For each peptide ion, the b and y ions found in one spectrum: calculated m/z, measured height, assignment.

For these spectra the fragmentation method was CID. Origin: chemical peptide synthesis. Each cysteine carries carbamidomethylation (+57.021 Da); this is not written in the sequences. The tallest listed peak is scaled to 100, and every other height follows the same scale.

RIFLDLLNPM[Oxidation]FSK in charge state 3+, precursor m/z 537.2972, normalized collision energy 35
436.274(100) (b7 2+)
625.301(66) (y5)
739.344(61) (y6)
758.456(60) (b6)
493.295(25) (b8 2+)
313.154(20) (y5 2+)
645.372(18) (b5)
379.732(16) (b6 2+)
871.540(16) (b7)
426.718(6) (y7 2+)
381.213(5) (y3)
732.389(5) (b12 2+)
852.428(5) (y7)
985.583(5) (b8)
483.260(3) (y8 2+)
528.249(3) (y4)
530.345(3) (b4)
615.339(3) (b10 2+)
417.261(2) (b3)
688.873(2) (b11 2+)
234.145(1) (y2)

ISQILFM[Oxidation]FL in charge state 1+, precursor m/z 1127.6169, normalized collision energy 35
996.522(100) (b8)
849.454(42) (b7)
702.419(19) (b6)
555.350(14) (b5)
686.358(14) (y5)
573.274(12) (y4)
799.442(9) (y6)
442.266(8) (b4)
927.501(8) (y7)
1014.533(5) (y8)
426.206(3) (y3)
329.182(2) (b3)

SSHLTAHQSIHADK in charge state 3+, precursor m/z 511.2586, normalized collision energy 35
610.823(100) (y11 2+)
554.281(64) (y10 2+)
679.352(55) (y12 2+)
693.331(55) (b13 2+)
670.352(52) (y6)
431.712(45) (b8 2+)
468.238(32) (y8 2+)
367.683(29) (b7 2+)
475.228(26) (b9 2+)
312.130(23) (b3)
470.236(23) (y4)
425.214(19) (b4)
798.410(19) (y7)
734.358(16) (b7)
399.709(13) (y7 2+)
503.757(13) (y9 2+)
600.299(13) (b11 2+)
635.818(13) (b12 2+)
333.177(10) (y3)
583.320(10) (y5)
597.299(10) (b6)
175.071(6) (b2)
262.140(6) (y2)
147.113(3) (y1)

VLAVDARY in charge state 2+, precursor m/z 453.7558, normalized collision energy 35
694.352(100) (y6)
213.160(41) (b2)
725.430(32) (b7)
383.265(28) (b4)
524.246(25) (y4)
623.315(23) (y5)
182.081(19) (y1)
284.197(16) (b3)
404.222(11) (y7 2+)
363.219(9) (b7 2+)
409.219(7) (y3)
498.292(4) (b5)
338.182(3) (y2)
347.680(3) (y6 2+)
807.436(3) (y7)
312.161(1) (y5 2+)

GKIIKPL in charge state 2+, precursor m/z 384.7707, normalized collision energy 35
583.418(100) (y5)
186.124(63) (b2)
470.334(44) (y4)
229.155(33) (y2)
357.250(25) (y3)
299.208(22) (b3)
356.260(19) (y6 2+)
412.292(18) (b4)
540.387(11) (b5)
319.223(6) (b6 2+)
292.213(2) (y5 2+)
637.440(2) (b6)